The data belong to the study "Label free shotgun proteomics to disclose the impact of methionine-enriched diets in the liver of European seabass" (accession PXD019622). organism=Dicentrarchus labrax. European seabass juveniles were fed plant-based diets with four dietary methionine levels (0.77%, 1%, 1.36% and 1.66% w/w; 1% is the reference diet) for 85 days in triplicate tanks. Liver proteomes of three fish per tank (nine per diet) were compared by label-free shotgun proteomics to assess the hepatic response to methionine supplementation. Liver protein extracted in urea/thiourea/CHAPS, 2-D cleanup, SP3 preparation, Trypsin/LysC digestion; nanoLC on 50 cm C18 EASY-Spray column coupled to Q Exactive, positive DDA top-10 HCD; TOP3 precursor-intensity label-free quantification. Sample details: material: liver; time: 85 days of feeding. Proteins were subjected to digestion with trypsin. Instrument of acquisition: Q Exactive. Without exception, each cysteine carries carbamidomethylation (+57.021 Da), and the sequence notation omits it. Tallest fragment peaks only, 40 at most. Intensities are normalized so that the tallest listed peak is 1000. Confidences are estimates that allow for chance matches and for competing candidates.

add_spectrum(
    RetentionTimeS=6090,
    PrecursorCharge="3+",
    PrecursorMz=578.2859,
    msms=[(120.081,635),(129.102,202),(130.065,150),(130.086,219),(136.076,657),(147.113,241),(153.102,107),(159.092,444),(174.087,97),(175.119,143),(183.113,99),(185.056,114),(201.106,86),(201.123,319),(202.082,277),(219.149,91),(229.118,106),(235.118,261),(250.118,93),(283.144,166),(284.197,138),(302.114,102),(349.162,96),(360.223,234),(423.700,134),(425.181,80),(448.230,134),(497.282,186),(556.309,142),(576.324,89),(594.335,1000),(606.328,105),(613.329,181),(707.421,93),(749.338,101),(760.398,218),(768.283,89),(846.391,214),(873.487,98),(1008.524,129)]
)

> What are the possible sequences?
NSNYFVDWIPHNVK, 99%

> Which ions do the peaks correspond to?
120.081,imm F
129.102,y1-18
130.086,y1-17
136.076,imm Y
147.113,y1
159.092,imm W
174.087,a2
185.056,b2-17
202.082,b2
235.118,int. PH
302.114,int. DW
349.162,int. PHN
360.223,y3
425.181,int. NYF
448.230,int. PHNV
497.282,y4
594.335,y5
707.421,y6
1008.524,y8

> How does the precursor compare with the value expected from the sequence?
Compared with the calculated m/z (578.2862), the error amounts to -0.6 ppm.

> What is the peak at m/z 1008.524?
m/z 1008.524 corresponds to y8, i.e. the last 8 residues (DWIPHNVK), charge 1+.